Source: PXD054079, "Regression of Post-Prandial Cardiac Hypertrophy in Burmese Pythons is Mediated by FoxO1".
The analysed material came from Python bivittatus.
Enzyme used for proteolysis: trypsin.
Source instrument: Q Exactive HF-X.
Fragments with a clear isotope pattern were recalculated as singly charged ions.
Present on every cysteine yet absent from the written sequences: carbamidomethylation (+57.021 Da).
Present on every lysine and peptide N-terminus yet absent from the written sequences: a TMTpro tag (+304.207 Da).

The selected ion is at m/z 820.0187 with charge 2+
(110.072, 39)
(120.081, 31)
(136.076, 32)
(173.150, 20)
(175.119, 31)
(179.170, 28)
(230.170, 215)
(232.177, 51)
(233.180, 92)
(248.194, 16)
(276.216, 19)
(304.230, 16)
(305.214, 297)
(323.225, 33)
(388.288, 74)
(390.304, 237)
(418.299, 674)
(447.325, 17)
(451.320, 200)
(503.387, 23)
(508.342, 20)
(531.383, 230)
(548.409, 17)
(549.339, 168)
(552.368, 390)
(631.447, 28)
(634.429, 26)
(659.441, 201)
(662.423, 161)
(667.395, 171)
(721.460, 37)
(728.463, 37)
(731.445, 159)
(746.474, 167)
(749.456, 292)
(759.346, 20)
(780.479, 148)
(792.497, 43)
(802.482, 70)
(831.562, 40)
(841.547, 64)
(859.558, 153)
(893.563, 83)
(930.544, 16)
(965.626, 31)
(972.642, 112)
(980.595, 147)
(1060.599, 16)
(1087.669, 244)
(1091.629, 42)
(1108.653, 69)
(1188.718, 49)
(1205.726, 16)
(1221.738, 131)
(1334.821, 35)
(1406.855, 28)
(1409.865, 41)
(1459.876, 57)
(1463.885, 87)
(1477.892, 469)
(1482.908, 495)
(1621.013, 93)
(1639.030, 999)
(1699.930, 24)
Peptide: LLQSLLDTK (confident)
Elemental formula: C62[13C]14H133N13[15N]4O21
Calculated monoisotopic mass: 1638.0213 Da
Error: +0.9 ppm
Matched intensity: 61%
Cleavages seen: 8 of 8
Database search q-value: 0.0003
Taxon: Python bivittatus
Order taken from the database: none
Peak labels: tag ion 305.214, a_1 390.304, b_1 418.299, y_1 451.320, a_2 503.387, b_2 531.383, y_2 552.368, a_3 631.447, b_3 659.441, y_3 667.395, b_4-H2O 728.463, b_4 746.474, y_4 780.479, a_5 831.562, b_5-H2O 841.547, b_5 859.558, y_5 893.563, b_6 972.642, y_6 980.595, b_7 1087.669, y_7-NH3 1091.629, y_7 1108.653, b_8 1188.718, y_8 1221.738, precursor 1639.030